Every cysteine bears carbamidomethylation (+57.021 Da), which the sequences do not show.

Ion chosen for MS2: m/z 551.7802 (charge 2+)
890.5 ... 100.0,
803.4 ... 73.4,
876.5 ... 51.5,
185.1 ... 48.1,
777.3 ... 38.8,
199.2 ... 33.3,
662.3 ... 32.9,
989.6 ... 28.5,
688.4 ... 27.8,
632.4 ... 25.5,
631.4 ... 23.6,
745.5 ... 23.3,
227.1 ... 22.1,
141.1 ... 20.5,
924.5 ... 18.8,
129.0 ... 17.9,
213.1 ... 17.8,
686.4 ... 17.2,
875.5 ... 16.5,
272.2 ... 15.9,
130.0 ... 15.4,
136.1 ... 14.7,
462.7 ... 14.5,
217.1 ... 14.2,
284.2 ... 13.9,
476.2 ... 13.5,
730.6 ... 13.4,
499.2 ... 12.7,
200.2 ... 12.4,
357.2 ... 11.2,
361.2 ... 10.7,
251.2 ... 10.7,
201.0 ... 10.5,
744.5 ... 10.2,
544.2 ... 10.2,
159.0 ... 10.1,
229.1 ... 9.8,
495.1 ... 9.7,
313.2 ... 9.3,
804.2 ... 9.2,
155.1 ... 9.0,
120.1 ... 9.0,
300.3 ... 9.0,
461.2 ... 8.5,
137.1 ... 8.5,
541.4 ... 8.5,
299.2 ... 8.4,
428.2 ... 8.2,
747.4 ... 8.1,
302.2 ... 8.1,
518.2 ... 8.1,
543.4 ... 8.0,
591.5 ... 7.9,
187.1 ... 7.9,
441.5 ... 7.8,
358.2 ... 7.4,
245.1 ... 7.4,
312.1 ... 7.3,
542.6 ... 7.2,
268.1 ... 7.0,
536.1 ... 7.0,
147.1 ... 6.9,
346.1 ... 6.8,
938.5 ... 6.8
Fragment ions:
imm F: 120.1
imm W: 159.0
y1: 185.1
a2: 272.2
y2: 299.2
b2: 300.3
y3: 428.2
y4: 541.4
b4-H2O: 544.2
y5: 688.4
y6: 803.4
y6 isotope: 804.2
y7: 989.6
Call: LWDFIENR(+10)
Assignment confidence: secure
Modified residues: a heavy SILAC label on R8
Theoretical neutral mass: 1101.5483 Da
Precursor error: -2.2 ppm
Intensity explained: 25%
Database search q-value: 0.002
Protein: E3 ubiquitin-protein ligase makorin-2 (MKRN2, Q9H000)
Position in protein: 378-385
Measured neutral mass: 1101.546 Da

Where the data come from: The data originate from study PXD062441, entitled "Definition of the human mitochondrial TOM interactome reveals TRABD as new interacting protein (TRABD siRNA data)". The sample was taken from Homo sapiens. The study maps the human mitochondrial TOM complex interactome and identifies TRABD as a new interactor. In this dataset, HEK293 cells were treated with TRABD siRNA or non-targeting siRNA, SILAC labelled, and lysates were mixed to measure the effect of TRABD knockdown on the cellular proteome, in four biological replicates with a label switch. The sample: strain: HEK293 Flp-In T-REx; material: whole cell lysate; medium: SILAC DMEM high glucose with 10% dialyzed FBS; time: 72 h after siRNA transfection; silac mix: TRABD siRNA versus non-targeting siRNA. Digestion protease: trypsin. Fragment spectra were generated by HCD and measured on Orbitrap Ascend. Fragments were measured at unit resolution, so match them within 0.5 m/z.